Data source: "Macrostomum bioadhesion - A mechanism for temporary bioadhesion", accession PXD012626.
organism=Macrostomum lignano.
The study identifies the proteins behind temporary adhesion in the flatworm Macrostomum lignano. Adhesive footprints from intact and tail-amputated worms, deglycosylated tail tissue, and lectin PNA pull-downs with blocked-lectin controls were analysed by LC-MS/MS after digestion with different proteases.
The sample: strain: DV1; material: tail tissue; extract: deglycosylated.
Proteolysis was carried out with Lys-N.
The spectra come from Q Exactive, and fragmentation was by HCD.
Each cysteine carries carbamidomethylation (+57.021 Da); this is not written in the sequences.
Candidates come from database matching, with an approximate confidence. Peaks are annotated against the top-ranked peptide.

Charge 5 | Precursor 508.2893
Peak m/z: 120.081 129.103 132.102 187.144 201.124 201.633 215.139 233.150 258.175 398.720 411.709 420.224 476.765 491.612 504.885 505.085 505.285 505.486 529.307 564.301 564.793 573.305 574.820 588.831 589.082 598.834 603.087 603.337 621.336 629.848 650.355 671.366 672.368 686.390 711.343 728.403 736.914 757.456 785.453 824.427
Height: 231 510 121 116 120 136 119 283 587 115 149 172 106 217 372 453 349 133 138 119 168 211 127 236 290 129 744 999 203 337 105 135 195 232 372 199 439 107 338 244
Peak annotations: 132.102: y1 | 258.175: y4^2 | 573.305: y9^2 | 629.848: y10^2 | 686.390: y11^2 | 736.914: y12^2 | 491.612: y12^3 | 529.307: y13^3 | 420.224: b8^2 | 476.765: b9^2 | 564.301: y9-18^2 | 564.793: y9-17^2 | 621.336: y10-17^2 | 728.403: y12-17^2 | 411.709: b8-17^2 | 504.885: prec-17^5 | 505.085: prec-17^5 isotope | 505.285: prec-17^5 2nd isotope | 505.486: prec-17^5 3rd isotope
Best match: KGPVREGDILTLLESEREARRL (90%)
PTMs: none
Precursor error: +0.6 ppm
Explained intensity: 45%
Backbone bonds with an ion: 8 of 21
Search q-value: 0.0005
Specificity: one end was not made by the enzyme
Residues whose order the peaks leave open: K1-D8, E14-E18, A19-R21